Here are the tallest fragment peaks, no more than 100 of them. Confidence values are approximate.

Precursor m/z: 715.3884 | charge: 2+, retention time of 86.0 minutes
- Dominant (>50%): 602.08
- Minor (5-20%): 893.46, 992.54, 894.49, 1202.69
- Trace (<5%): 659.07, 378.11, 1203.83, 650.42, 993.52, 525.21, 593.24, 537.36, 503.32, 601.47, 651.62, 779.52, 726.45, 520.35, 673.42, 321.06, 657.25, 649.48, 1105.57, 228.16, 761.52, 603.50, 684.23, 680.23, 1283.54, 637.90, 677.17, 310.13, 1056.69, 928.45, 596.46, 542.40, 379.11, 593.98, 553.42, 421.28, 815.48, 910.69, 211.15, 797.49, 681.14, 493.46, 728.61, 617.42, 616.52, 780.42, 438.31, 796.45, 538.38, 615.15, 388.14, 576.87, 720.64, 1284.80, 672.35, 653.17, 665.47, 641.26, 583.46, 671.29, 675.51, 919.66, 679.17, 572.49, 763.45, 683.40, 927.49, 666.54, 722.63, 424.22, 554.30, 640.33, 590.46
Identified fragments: y4 (503.32); y5 +F (650.42); y6 +E (779.52); y7 +N (893.46); y8 +V (992.54); y10 +PL (1202.69); y10²⁺ (602.08); y11²⁺ +N (659.07); b5 (537.36); b5-NH3 (520.35); b5+i (538.38); y7+i (894.49); y8+i (993.52); y10+i (1203.83)
Interpretation: LNPLVNEFDQIK - 0.99
PTMs: none | Theoretical neutral mass: 1428.7613 Da | Error: +0.7 ppm | Bonds covered: 7 of 11

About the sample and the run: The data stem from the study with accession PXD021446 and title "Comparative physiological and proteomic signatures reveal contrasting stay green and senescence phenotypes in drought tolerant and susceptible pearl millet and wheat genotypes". The study's record names Triticum aestivum and [Pennisetum] glaucum subsp. monodii. Comparative physiological and proteomic study of drought stress responses in drought-tolerant and susceptible genotypes of pearl millet (843-22B, ICTP8203) and wheat (White Fife, TRI 5630). Roots, leaves and seeds were collected from well-watered control and drought-stressed plants with four biological replicates per condition to define stay-green and senescence proteome signatures. Conditions of this sample: extract: total protein, SDS-PAGE pre-fractionated, in-gel tryptic digest. Digestion enzyme: trypsin. MS instrument: LTQ Orbitrap Elite | fragmentation: CID. Expect fragment mass errors of up to 0.5 m/z.